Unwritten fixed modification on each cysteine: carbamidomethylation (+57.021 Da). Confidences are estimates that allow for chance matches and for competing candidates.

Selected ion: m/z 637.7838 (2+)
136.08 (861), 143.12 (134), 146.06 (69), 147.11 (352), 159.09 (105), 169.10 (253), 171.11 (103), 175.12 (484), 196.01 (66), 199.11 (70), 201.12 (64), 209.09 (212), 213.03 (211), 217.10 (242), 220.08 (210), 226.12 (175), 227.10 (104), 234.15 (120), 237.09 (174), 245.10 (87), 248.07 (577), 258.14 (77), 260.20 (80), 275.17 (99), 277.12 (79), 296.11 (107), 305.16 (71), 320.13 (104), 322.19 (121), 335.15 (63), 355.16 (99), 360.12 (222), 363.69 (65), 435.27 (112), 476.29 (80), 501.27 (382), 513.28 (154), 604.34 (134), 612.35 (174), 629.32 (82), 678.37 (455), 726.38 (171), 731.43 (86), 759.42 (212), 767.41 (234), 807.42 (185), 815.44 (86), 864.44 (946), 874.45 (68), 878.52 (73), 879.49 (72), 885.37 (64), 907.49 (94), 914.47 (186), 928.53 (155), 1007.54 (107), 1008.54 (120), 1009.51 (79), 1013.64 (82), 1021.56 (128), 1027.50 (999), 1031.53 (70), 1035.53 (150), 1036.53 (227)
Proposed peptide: SCYGEGWLFR
Posterior probability: 99%
Also possible: -
Calculated mass: 1273.5550 Da
Mass error: -1.5 ppm
Explained intensity: 43%
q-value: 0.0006
Taxon: Bombyx mori
Measured neutral mass: 1273.553 Da
Order not shown by the fragments: S1-C2, G6-W7
Peak labels: 1027.50 y8 | 864.44 y7 | 136.08 Y immonium | 248.07 b2 | 175.12 y1 | 678.37 y5 | 220.08 a2 | 807.42 y6 | 322.19 y2 | 435.27 y3 | 159.09 W immonium | 305.16 y2-NH3
Looks chimeric with: RVQEVFFEFPQPEQK (3+), giving 147.11 y1 | 275.17 y2 | 501.27 y4 | 513.28 b4 | 612.35 b5 | 629.32 y5 | 726.38 y6 | 759.42 b6 | 1035.53 b8

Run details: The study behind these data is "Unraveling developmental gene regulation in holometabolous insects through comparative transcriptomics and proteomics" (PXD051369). Species of origin: Bombyx mori. The sample: material: whole animal; time: pupa, day 3 post-pupation; stage: pupa. The proteins were cleaved with trypsin. Instrument: Orbitrap Exploris 480, HCD.